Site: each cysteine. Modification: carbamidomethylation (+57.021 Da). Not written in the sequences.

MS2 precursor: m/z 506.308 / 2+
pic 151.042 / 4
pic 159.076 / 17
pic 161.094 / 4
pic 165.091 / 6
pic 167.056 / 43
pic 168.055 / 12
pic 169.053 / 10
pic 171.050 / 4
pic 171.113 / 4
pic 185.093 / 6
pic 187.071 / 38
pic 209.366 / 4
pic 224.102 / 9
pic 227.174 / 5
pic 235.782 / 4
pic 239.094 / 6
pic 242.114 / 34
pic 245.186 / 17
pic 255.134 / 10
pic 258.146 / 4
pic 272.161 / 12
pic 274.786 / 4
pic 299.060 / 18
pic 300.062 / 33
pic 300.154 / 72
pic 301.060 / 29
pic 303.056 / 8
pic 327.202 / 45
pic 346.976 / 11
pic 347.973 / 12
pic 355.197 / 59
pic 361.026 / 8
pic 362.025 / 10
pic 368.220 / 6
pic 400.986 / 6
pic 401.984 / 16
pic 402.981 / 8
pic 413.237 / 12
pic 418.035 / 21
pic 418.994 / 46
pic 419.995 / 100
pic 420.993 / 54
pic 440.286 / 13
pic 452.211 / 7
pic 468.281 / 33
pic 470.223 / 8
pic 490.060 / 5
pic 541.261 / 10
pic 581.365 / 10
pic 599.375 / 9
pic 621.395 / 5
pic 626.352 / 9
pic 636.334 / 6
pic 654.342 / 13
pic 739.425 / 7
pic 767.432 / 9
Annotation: 245.186 -> y2 +II, 599.375 -> y6, 187.071 -> b2 +DA, 300.154 -> b3 +L, 413.237 -> b4 +I, 654.342 -> b7 +PSG, 767.432 -> b8 +I, 227.174 -> y2-18, 581.365 -> y6-18, 636.334 -> b7-18, 159.076 -> a2, 272.161 -> a3, 626.352 -> a7, 224.102 -> PSG-18 internal, 242.114 -> PSG internal, 258.146 -> SGI internal, 355.197 -> IPSG internal, 468.281 -> PSGII internal
Ranking:
  DALIPSGIII - 99%
PTMs: none | Elemental formula: C47H82N10O14 | Calculated mass: 1010.6012 Da | Bonds covered: 5 of 9 | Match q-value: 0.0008 | Observed mass: 1010.601 Da | Order taken from the database: D1-A2, P5-G7

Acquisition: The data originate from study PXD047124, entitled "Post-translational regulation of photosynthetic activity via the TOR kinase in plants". Sampled organism(s): Nicotiana benthamiana. Protein digestion was performed with trypsin. These are HCD spectra acquired on Q Exactive.